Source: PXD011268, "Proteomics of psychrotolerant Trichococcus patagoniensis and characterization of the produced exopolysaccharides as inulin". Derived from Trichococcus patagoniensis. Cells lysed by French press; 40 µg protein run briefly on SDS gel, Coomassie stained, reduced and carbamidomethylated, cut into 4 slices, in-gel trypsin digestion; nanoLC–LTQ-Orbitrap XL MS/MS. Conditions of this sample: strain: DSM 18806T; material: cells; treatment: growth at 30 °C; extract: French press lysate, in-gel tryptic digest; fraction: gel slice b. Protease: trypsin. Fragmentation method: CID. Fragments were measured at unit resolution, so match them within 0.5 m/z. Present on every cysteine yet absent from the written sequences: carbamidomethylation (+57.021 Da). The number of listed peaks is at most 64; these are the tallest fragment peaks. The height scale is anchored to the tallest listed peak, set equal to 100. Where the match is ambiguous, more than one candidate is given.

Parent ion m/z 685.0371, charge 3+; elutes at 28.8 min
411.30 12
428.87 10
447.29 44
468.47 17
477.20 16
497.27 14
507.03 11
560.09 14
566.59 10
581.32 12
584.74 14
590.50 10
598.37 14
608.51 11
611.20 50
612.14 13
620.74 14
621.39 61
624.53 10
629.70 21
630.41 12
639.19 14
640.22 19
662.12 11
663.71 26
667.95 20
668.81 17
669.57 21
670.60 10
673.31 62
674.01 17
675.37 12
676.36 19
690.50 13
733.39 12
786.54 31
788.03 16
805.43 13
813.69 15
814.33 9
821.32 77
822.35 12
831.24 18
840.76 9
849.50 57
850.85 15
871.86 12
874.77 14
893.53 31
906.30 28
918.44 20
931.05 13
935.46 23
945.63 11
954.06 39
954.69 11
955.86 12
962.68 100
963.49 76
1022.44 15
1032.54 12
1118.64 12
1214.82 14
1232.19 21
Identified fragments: [(411.30, "y7++"), (497.27, "y4"), (611.20, "y5"), (612.14, "y5 isotope"), (673.31, "b6"), (814.33, "b8-NH3 or y15++"), (821.32, "y7"), (822.35, "y7 isotope"), (849.50, "y16++"), (871.86, "b17++"), (918.44, "b9"), (931.05, "b18-H2O++"), (935.46, "y8"), (954.06, "y18-H2O++"), (962.68, "y18++"), (1022.44, "y9")]
Match: KNIAFVSASLSNPINGQHR
Confidence in the match: 99%
Modifications: none; Explained intensity: 38%; Bond coverage: 10 of 18; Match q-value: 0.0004; Taxon: Trichococcus patagoniensis; Measured neutral mass: 2052.089 Da